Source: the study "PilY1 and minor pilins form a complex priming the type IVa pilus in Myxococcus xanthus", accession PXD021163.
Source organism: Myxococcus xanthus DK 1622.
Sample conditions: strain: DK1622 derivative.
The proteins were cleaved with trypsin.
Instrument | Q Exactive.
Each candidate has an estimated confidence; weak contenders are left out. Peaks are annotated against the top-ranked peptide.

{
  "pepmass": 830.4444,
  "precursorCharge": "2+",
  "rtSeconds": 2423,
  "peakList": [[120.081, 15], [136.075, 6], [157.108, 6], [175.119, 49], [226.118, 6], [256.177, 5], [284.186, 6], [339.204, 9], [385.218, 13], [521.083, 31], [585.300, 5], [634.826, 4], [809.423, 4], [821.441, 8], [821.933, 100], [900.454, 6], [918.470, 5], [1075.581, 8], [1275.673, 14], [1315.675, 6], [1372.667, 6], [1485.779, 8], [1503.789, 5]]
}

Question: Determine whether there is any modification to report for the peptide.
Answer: No modifications to list.

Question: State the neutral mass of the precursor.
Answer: M = (m/z − 1.00728) × 2 = 1658.874 Da.

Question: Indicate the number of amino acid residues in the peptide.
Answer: Number of residues: 15.

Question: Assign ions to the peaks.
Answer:
- y1-H2O, 157.108
- y1, 175.119
- b2, 256.177
- b3, 385.218
- b5, 585.300
- prec-H2O^2, 821.441
- prec-NH3^2, 821.933
- b8, 900.454
- y10, 1075.581
- y12, 1275.673
- b12, 1315.675
- b13, 1372.667
- b14, 1485.779
- y14, 1503.789

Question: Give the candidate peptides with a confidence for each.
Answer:
1. RVEAEMALTNSLGIR	high

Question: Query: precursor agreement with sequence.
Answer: The computed m/z is 830.4460; the error is therefore -1.9 ppm.

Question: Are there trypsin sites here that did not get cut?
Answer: Yes, 1; the enzyme did not cut after R1.

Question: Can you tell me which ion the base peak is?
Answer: The m/z 821.933 peak is prec-NH3^2, meaning the whole peptide after loss of ammonia.